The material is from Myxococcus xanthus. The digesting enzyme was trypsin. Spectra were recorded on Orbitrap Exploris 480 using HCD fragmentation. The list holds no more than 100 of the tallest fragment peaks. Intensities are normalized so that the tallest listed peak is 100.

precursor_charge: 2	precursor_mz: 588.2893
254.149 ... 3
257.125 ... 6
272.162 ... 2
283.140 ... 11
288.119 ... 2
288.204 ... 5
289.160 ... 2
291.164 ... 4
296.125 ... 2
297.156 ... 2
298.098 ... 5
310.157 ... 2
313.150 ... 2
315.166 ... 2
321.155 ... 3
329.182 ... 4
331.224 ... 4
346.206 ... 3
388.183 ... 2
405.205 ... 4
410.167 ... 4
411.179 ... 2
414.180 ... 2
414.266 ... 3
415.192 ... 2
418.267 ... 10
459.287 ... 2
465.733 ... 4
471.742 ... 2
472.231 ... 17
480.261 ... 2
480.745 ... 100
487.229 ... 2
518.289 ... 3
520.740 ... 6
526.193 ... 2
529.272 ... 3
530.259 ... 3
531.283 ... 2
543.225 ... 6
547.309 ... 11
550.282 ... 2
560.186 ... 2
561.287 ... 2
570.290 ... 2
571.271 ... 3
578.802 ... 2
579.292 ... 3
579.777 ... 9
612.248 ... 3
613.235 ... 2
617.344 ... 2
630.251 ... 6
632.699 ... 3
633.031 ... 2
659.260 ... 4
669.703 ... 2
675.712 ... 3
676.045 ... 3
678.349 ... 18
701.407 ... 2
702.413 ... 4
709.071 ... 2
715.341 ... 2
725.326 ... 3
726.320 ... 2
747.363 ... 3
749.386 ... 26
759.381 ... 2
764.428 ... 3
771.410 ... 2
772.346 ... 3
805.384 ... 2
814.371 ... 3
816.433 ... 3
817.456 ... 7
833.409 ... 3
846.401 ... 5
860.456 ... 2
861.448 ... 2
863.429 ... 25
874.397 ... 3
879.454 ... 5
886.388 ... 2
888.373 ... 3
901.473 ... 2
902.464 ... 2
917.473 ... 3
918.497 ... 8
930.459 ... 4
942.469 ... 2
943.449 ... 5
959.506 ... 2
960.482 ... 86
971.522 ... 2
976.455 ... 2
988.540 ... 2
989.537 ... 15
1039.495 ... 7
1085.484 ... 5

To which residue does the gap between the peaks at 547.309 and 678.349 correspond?
Gap: 131.040 | Match: methionine (M) | Residue mass: 131.040

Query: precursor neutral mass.
The neutral mass is 1174.564 Da, from (m/z − 1.00728) × 2.

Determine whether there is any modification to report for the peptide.
The answer is no.

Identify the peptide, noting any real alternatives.
1. TNPNAMESIAK (0.99)

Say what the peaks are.
254.149 int SIA-H2O | 272.162 int SIA | 283.140 int PNA | 296.125 b3-NH3 | 313.150 b3 | 410.167 b4-NH3 | 414.180 int PNAM | 418.267 y4 | 471.742 y9-H2O^2+ | 472.231 y9-NH3^2+ | 480.745 y9^2+ | 543.225 int PNAME | 547.309 y5 | 579.777 prec-NH3^2+ | 612.248 b6-NH3 | 630.251 int PNAMES | 678.349 y6 | 749.386 y7 | 846.401 y8-NH3 | 863.429 y8 | 942.469 y9-H2O | 943.449 y9-NH3 | 960.482 y9